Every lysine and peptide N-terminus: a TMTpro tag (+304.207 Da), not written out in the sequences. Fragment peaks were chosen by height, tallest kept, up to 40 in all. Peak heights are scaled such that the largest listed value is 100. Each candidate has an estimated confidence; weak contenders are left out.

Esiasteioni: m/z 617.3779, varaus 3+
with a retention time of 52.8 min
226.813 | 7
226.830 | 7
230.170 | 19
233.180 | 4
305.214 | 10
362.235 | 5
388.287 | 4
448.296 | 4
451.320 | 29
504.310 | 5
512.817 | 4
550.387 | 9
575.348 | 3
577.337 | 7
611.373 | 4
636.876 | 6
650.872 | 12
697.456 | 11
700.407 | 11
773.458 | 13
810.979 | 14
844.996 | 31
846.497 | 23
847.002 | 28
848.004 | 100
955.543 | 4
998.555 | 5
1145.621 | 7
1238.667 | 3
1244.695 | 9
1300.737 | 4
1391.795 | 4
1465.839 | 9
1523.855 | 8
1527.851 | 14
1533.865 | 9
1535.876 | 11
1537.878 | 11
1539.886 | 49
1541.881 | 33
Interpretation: GTKEEFVK 0.99
Modifications: only the fixed ones
Molecular formula: C66[13C]21H143N13[15N]6O23
Theoretical neutral mass: 1849.1131 Da
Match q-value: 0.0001
From protein: FecR protein domain-containing protein (Bd2101, Q6MLB3)
Protein's organism: Bdellovibrio bacteriovorus
Measured neutral mass: 1849.112 Da
Order not fixed by the main ion series: T2-K3
Ion assignments: y(1) 451.32; y(2) 550.39; y(3) 697.46; y(5) 955.54; b(1) 362.24; b(3)++ 448.30; b(4)++ 512.82; b(5)++ 577.34; b(6) 1300.74; b(6)++ 650.87; b(7)++ 700.41; parent-H2O+++ 611.37; intact tag 305.21

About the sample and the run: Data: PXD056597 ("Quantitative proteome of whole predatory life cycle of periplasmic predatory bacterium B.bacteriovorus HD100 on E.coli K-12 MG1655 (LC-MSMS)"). The sample material stems from Bdellovibrio bacteriovorus HD100. Sample conditions: strain: HD100 and K-12 MG1655; material: cell pellet; genotype: wild type; medium: Ca/HEPES buffer. Proteolysis: trypsin. MS instrument: Orbitrap Fusion Lumos.